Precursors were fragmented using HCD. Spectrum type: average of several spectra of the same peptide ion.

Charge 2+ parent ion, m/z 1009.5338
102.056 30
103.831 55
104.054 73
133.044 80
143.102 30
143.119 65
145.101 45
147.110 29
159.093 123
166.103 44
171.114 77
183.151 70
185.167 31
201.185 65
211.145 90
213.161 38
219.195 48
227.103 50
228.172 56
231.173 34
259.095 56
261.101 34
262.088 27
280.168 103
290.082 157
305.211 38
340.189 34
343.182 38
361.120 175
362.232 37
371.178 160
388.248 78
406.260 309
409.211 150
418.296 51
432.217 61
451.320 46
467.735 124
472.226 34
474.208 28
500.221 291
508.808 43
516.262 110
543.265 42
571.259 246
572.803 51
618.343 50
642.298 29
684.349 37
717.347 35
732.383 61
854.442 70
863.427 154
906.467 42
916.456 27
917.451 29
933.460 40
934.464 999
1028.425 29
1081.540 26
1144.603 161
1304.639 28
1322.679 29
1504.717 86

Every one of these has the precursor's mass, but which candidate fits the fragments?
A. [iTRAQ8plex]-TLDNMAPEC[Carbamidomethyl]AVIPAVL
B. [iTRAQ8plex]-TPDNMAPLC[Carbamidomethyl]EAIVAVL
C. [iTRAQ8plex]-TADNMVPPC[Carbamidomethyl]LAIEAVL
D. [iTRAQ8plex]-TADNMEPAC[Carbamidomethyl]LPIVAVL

(B)

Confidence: very high
Peak identities:
| m/z | ion |
|---|---|
| 102.056 | E immonium |
| 104.054 | M immonium |
| 133.044 | C(cam) immonium |
| 213.161 | y2-H2O |
| 231.173 | y2 |
| 305.211 | cleaved tag |
| 361.120 | internal DNM |
| 371.178 | internal PLC[Carbamidomethyl] |
| 406.260 | b1 |
| 474.208 | internal LC[Carbamidomethyl]EA |
| 500.221 | internal PLC[Carbamidomethyl]E |
| 571.259 | internal PLC[Carbamidomethyl]EA |
| 618.343 | b3 |
| 684.349 | internal PLC[Carbamidomethyl]EAI |
| 732.383 | b4 |
| 863.427 | b5 |
| 906.467 | a6 |
| 916.456 | b6-H2O |
| 917.451 | b6-H2O iso1 |
| 934.464 | b6 |
| 1144.603 | b8 |
| 1304.639 | b9 |
| 1504.717 | b11 |